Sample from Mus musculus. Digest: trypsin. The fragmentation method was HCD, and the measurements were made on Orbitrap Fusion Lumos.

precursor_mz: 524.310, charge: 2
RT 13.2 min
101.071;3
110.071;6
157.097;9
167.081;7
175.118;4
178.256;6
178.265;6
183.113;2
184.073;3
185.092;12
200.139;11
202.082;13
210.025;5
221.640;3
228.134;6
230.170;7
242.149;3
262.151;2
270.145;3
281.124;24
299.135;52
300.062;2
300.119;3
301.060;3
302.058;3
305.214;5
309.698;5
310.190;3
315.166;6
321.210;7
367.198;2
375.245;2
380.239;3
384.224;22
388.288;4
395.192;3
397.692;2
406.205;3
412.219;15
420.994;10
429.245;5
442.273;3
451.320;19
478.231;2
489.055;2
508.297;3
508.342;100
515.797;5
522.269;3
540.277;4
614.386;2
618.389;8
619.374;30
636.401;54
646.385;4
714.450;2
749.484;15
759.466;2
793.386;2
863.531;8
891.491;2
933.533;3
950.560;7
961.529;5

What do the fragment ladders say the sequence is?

The precursor's neutral mass is 1046.605 Da, given m/z 524.310 and charge 2+.

Here is the y series, read from the C-terminus and starting from water plus a proton (19.018):
y1 451.320: +432.302 = K(+304.21)
y2 508.342: +57.022 = G
y3 636.401: +128.059 = Q
Interval from the last y ion to the full peptide (MH+): 411.21 = residues left unassigned

We read the b series from the N-terminus, starting from a proton (1.007):
b2 228.134: +227.127 = maybe A + R, or L/I + N, or Q + V; order not shown
b3 315.166: +87.032 = S
b4 412.219: +97.053 = P
b5 540.277: +128.058 = Q
Delta mass, final b ion to full peptide (MH+ minus water): 489.33 = maybe G + K(+304.21); order not shown

From these steps alone: [227.127]SPQGK[TMTpro].

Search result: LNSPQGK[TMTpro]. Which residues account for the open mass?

The gap of 227.127 is LN, calculated 227.127.
Whole peptide: calculated 1046.604 Da, measured 1046.605.

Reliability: 90%
Peaks accounted for: immonium Q 101.071, int(SP-CO) 157.097, int(SP-H2O) 167.081, int(NS-H2O) 184.073, int(SP) 185.092, a2 200.139, int(NS) 202.082, b2 228.134, int(NSP-H2O) 281.124, int(NSP) 299.135, tag ion 305.214, b3 315.166, a4 384.224, b4-NH3 395.192, b4 412.219, y1 451.320, y2 508.342, parent-NH3(2+) 515.797, b5-H2O 522.269, b5 540.277, y3-H2O 618.389, y3-NH3 619.374, y3 636.401